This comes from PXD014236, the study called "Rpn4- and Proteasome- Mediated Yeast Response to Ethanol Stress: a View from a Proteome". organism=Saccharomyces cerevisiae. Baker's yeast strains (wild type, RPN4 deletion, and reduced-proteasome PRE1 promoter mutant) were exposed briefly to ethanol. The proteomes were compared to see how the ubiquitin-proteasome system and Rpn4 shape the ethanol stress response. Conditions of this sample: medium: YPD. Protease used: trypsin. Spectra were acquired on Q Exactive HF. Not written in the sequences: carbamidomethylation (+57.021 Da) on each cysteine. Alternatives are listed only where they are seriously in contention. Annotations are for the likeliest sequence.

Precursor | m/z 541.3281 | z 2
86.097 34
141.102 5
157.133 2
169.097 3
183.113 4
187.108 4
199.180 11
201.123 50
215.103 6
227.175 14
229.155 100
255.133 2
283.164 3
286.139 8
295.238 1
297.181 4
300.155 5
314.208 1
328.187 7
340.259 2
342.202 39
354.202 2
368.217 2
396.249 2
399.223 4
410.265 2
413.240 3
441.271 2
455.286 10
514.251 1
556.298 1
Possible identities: not identified
Measured neutral mass: 1080.642 Da